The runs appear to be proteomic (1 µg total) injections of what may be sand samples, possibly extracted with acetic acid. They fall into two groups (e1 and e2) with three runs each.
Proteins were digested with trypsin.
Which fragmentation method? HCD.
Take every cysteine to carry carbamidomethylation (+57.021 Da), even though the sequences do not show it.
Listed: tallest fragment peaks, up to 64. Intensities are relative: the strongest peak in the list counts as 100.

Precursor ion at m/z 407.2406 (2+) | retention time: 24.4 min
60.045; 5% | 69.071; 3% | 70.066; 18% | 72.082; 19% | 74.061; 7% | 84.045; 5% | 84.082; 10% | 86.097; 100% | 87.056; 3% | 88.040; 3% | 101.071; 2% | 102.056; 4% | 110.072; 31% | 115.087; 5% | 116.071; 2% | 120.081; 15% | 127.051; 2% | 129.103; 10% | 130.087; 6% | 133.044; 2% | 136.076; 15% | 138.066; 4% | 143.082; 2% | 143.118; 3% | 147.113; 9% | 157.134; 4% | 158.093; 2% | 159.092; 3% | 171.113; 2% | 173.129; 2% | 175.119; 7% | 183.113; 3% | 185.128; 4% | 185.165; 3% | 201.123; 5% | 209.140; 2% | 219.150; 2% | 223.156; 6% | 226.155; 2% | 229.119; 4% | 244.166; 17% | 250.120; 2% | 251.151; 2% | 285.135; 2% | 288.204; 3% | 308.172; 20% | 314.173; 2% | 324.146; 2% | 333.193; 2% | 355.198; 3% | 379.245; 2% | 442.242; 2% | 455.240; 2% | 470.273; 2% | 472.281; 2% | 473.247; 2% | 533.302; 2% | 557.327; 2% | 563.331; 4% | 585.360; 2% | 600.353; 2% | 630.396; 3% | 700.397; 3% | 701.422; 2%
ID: IDIVEPK (confidence 0.98)
Chemical formula: C37H64N8O12
Explained peaks:
60.045; 5% "?" | 69.071; 3% "?" | 70.066; 18% "Imm-P" | 72.082; 19% "Imm-V" | 74.061; 7% "?" | 84.045; 5% "Imm-E-H2O" | 84.082; 10% "Imm-K-NH3" | 86.097; 100% "Imm-L/I" | 87.056; 3% "?" | 88.040; 3% "Imm-D" | 101.071; 2% "?" | 102.056; 4% "Imm-E" | 110.072; 31% "?" | 115.087; 5% "?" | 116.071; 2% "?" | 120.081; 15% "?" | 127.051; 2% "?" | 129.103; 10% "y1-H2O" | 130.087; 6% "y1-NH3" | 133.044; 2% "?" | 136.076; 15% "?" | 138.066; 4% "?" | 143.082; 2% "?" | 143.118; 3% "?" | 147.113; 9% "y1" | 157.134; 4% "?" | 158.093; 2% "?" | 159.092; 3% "?" | 171.113; 2% "?" | 173.129; 2% "?" | 175.119; 7% "?" | 183.113; 3% "?" | 185.128; 4% "?" | 185.165; 3% "?" | 201.123; 5% "a2" | 209.140; 2% "?" | 219.150; 2% "?" | 223.156; 6% "?" | 226.155; 2% "y2-H2O" | 229.119; 4% "b2" | 244.166; 17% "y2" | 250.120; 2% "?" | 251.151; 2% "?" | 285.135; 2% "?" | 288.204; 3% "?" | 308.172; 20% "?" | 314.173; 2% "?" | 324.146; 2% "?" | 333.193; 2% "?" | 355.198; 3% "y3-H2O" | 379.245; 2% "?" | 442.242; 2% "?" | 455.240; 2% "?" | 470.273; 2% "?" | 472.281; 2% "y4" | 473.247; 2% "?" | 533.302; 2% "?" | 557.327; 2% "?" | 563.331; 4% "?" | 585.360; 2% "y5" | 600.353; 2% "?" | 630.396; 3% "?" | 700.397; 3% "?" | 701.422; 2% "?"